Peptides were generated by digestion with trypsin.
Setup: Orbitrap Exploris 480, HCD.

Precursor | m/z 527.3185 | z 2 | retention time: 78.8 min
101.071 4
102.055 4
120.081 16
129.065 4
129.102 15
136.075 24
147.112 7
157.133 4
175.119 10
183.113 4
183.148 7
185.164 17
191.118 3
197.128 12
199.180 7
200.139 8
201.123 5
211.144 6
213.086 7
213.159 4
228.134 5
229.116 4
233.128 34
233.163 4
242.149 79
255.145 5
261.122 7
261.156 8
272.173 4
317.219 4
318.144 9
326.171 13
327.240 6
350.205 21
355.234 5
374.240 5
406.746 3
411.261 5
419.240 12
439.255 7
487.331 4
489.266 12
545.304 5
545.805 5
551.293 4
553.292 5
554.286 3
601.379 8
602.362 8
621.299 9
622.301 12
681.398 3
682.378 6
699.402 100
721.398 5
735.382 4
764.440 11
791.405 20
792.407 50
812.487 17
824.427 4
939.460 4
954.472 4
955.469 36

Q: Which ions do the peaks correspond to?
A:
mz,ion
101.07,a2
129.07,b2
129.10,y1-H2O
147.11,y1
242.15,b3
261.16,y2
326.17,int PID
327.24,a4
350.21,y6++
355.23,b4
374.24,y3
406.75,y7++
439.26,int LPID
489.27,y4
681.40,y6-H2O
682.38,y6-NH3
699.40,y6
812.49,y7

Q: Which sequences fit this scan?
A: GALLPIDLNK, probability 99%

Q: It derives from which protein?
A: Glycosyl hydrolase (DWZ32_09755, A0AB37MCC9, Bacteroides intestinalis), residues 368 to 377; it is shared, with other genes numbering 2.